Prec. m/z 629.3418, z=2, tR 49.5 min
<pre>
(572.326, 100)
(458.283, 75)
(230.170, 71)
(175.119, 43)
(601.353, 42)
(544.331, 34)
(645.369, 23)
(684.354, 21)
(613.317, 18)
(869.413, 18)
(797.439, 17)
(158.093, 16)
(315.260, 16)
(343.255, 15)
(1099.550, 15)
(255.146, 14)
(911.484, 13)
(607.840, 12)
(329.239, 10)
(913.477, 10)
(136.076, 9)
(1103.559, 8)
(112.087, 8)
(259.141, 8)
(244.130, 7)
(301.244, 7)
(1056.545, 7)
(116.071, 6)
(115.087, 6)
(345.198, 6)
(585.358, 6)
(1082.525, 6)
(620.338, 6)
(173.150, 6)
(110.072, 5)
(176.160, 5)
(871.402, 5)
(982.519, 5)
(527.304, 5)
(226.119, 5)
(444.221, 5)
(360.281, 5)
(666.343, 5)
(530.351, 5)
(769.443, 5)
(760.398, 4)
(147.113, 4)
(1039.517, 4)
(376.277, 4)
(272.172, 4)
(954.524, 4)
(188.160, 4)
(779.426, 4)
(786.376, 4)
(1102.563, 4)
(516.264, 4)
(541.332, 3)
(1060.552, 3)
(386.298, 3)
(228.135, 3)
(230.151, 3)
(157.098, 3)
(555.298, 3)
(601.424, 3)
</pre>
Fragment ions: {"175.119": "y1 +R", "684.354": "b6", "797.439": "b7 +L", "911.484": "b8 +N", "982.519": "b9 +A", "158.093": "y1-17", "259.141": "y2-17", "444.221": "y4-17", "666.343": "b6-18", "779.426": "b7-18", "769.443": "a7", "954.524": "a9", "620.338": "p-18^2", "112.087": "immonium R-17"}
Top hit: QLELAELNATR
Reliability: weak
Lower-ranked matches: QLELEALNATR - very weak
The order of two neighbouring residues is in doubt.
Measured neutral mass: 1256.669 Da

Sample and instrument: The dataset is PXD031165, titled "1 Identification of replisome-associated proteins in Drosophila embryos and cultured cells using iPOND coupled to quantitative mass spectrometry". The sample material stems from Drosophila melanogaster. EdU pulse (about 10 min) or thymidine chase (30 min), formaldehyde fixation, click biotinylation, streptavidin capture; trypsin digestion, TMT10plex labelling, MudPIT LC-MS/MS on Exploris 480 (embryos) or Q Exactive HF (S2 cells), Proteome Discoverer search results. Digestion of the proteins employed trypsin. Fragmented by HCD.